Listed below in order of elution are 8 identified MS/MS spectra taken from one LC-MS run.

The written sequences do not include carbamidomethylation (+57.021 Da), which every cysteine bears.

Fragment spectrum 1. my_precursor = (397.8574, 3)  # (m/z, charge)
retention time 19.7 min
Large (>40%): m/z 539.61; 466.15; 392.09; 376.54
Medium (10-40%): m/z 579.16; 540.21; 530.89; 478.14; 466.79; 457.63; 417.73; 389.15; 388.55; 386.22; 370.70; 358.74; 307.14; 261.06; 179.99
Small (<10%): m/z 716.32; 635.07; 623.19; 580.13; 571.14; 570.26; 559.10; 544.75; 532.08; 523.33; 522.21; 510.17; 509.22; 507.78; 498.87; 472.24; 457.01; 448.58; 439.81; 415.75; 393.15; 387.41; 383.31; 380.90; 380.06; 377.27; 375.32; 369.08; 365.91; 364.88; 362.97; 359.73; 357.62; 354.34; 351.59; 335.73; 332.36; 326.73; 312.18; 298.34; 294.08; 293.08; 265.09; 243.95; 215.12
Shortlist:
- LM(+15.99)TNHGGGNFK (0.99)
Monoisotopic mass: 1190.5502 Da
Explained intensity: 45%
Bond coverage: 6 of 10
Matched peaks:
392.09 → p-H2O³⁺
466.15 → y9²⁺
539.61 → y10²⁺
579.16 → y6
530.89 → y10-H2O²⁺
261.06 → b2
358.74 → y7²⁺
307.14 → b5²⁺
522.21 → y5
415.75 → y8²⁺
335.73 → b6²⁺
580.13 → y6 13C
716.32 → y7

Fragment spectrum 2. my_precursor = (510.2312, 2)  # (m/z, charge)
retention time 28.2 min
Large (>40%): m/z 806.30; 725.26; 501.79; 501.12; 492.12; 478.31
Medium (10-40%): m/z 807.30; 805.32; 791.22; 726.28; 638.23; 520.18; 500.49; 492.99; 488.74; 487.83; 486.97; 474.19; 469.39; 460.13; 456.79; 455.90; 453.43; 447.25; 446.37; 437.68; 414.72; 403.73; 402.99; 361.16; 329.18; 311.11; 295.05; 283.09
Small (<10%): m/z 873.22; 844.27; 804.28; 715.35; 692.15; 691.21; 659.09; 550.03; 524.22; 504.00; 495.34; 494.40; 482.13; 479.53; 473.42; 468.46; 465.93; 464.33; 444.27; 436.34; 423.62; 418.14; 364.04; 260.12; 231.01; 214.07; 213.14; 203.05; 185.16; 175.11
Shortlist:
- M(+15.99)M(+15.99)SNYTLK (0.99)
Monoisotopic mass: 1018.4464 Da
Explained intensity: 19%
Bond coverage: 6 of 7
Matched peaks:
501.12 → p-H2O²⁺
725.26 → y6
361.16 → y3
295.05 → b2
726.28 → y6 13C
638.23 → y5
260.12 → y2
364.04 → b3-H2O
659.09 → b5
873.22 → b7
524.22 → y4

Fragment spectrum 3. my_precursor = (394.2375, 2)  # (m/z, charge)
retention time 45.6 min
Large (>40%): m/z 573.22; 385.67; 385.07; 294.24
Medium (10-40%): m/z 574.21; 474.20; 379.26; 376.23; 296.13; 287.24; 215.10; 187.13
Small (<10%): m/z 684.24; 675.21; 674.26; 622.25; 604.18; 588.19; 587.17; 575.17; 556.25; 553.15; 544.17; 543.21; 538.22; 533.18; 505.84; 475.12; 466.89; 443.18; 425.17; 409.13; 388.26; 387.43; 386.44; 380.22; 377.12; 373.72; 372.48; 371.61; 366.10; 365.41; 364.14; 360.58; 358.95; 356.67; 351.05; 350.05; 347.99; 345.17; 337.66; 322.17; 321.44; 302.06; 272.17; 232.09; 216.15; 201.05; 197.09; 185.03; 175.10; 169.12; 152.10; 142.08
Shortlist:
- LTVELGR (0.99)
Monoisotopic mass: 786.4600 Da
Explained intensity: 58%
Bond coverage: 6 of 6
Matched peaks:
385.07 → p-H2O²⁺
573.22 → y5
215.10 → b2
474.20 → y4
574.21 → y5 13C
187.13 → a2
296.13 → b3-H2O
287.24 → y5²⁺
674.26 → y6
345.17 → y3
232.09 → y2
475.12 → y4 13C
443.18 → b4
538.22 → b5-H2O
197.09 → b2-H2O
175.10 → y1
675.21 → y6 13C

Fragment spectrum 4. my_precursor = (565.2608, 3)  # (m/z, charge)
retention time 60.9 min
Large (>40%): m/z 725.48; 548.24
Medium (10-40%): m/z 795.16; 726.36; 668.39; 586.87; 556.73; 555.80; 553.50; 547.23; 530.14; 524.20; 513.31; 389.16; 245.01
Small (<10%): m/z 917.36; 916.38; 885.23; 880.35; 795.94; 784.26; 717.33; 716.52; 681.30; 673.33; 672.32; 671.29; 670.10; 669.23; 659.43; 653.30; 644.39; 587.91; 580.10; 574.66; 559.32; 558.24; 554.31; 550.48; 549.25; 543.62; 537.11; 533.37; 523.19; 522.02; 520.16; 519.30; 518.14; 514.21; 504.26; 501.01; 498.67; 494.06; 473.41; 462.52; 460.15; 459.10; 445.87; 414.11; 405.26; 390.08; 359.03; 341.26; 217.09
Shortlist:
- DENYFTDKYELTR (0.99)
Monoisotopic mass: 1692.7631 Da
Explained intensity: 39%
Bond coverage: 8 of 12
Matched peaks:
725.48 → y11²⁺
586.87 → y9²⁺
668.39 → y10²⁺
513.31 → y8²⁺
389.16 → y3
245.01 → b2
522.02 → b4
559.32 → p-H2O³⁺
518.14 → y4
653.30 → b10²⁺
885.23 → b7
681.30 → y5
405.26 → y6²⁺
359.03 → b3
519.30 → y4 13C
523.19 → b4 13C
390.08 → y3 13C

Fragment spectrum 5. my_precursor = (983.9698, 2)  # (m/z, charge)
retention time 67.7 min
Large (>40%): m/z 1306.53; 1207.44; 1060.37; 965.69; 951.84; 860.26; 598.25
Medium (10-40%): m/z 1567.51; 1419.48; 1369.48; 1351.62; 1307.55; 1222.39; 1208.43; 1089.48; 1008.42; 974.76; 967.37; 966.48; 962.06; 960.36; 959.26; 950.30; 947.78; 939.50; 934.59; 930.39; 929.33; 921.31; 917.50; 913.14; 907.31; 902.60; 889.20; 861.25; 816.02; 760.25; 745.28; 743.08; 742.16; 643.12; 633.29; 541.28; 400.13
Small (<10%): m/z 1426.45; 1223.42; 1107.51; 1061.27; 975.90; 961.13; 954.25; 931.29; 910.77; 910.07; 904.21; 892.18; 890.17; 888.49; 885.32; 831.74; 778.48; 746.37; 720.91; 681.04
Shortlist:
- AAGCSTLVFTVDM(+15.99)PTPGAR (0.99)
Monoisotopic mass: 1965.9288 Da
Explained intensity: 63%
Bond coverage: 9 of 18
Matched peaks:
1207.44 → y11
598.25 → y6
860.26 → y8
1060.37 → y10
1306.53 → y12
760.25 → b8
745.28 → y7
959.26 → y9
1369.48 → b13
1089.48 → b11-H2O
1208.43 → y11 13C
742.16 → b8-H2O
974.76 → p-H2O²⁺
907.31 → b9
1222.39 → b12
1567.51 → b15
861.25 → y8 13C
960.36 → y9 13C
1008.42 → b10
889.20 → b9-H2O
1419.48 → y13
643.12 → b7-H2O
743.08 → b8-H2O 13C
400.13 → y4
1307.55 → y12 13C
1223.42 → b12 13C
1061.27 → y10 13C
1107.51 → b11
890.17 → b9-H2O 13C
746.37 → y7 13C

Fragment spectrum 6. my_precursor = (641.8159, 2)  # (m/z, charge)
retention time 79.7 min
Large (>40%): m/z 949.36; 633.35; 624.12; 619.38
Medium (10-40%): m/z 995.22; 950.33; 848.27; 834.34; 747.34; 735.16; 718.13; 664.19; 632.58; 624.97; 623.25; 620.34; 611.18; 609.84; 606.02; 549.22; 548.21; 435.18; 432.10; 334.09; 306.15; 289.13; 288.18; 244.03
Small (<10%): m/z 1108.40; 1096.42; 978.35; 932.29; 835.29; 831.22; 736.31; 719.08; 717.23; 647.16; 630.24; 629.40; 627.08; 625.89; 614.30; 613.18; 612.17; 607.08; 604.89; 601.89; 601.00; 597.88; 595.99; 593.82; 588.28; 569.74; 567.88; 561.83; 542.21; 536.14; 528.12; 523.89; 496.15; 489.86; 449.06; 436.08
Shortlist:
- WFDSQALM(+15.99)LR (0.99)
Monoisotopic mass: 1281.6176 Da
Explained intensity: 59%
Bond coverage: 9 of 9
Matched peaks:
949.36 → y8
619.38 → y5
548.21 → y4
632.58 → p-H2O²⁺
950.33 → y8 13C
435.18 → y3
834.34 → y7
306.15 → a2
747.34 → y6
620.34 → y5 13C
334.09 → b2
432.10 → b3-NH3
664.19 → b5
718.13 → b6-NH3
288.18 → y2
848.27 → b7
735.16 → b6
549.22 → y4 13C
995.22 → b8
536.14 → b4
831.22 → b7-NH3
449.06 → b3
436.08 → y3 13C
1096.42 → y9
647.16 → b5-NH3
978.35 → b8-NH3
835.29 → y7 13C
932.29 → y8-NH3
717.23 → b6-H2O
736.31 → b6 13C
1108.40 → b9

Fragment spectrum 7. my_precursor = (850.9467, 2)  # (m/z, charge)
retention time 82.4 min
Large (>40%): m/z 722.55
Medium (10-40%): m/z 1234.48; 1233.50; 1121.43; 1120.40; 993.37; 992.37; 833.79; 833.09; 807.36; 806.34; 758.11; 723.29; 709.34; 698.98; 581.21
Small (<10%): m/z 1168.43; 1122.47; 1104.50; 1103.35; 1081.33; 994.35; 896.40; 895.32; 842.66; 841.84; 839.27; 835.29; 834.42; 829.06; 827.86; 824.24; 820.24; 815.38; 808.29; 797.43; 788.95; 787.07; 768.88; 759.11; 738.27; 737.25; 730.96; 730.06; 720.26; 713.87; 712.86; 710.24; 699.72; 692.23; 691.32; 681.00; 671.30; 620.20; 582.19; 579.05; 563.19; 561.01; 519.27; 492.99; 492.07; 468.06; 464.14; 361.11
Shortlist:
- ADAPLIQWDATSATLK (0.99)
Monoisotopic mass: 1699.8781 Da
Explained intensity: 53%
Bond coverage: 10 of 15
Matched peaks:
722.55 → y13²⁺
1120.40 → y10
992.37 → y9
758.11 → y14²⁺
806.34 → y8
581.21 → b6
709.34 → b7
1233.50 → y11
807.36 → y8 13C
1234.48 → y11 13C
895.32 → b8
841.84 → p-H2O²⁺
620.20 → y6
519.27 → y5
710.24 → b7 13C
563.19 → b6-H2O
582.19 → b6 13C
468.06 → b5
896.40 → b8 13C
815.38 → y15²⁺
361.11 → y3
1081.33 → b10

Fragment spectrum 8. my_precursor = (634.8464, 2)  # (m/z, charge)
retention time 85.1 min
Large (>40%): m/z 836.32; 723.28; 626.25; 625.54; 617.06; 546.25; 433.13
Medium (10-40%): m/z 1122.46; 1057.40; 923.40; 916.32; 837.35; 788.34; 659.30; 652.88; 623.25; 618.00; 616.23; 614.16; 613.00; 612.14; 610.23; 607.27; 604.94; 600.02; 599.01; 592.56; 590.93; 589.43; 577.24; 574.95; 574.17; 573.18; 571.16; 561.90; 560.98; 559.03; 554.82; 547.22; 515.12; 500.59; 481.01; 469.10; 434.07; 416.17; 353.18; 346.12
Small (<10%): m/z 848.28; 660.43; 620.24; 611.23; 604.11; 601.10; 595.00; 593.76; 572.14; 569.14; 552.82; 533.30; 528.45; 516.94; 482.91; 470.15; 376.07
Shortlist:
- (-17.03)-QQLQEILSQAK (0.99)
Monoisotopic mass: 1267.6772 Da
Explained intensity: 46%
Bond coverage: 7 of 10
Matched peaks:
433.13 → y4
836.32 → b7
625.54 → p-H2O²⁺
723.28 → b6
546.25 → y5
788.34 → y7
837.35 → b7 13C
610.23 → b5
481.01 → b4
659.30 → y6
923.40 → b8
1122.46 → b10
547.22 → y5 13C
434.07 → y4 13C
346.12 → y3
353.18 → b3
916.32 → y8
660.43 → y6 13C
611.23 → b5 13C

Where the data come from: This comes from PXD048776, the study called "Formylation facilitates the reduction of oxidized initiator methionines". The sample analysed here came from Escherichia coli. Conditions of this sample: method: C18 nanoLC, Orbitrap Fusion Lumos, positive mode, DDA CID. Peptides were generated by digestion with trypsin. Fragmentation type: CID. The fragment scans are low resolution (about ±0.5 m/z).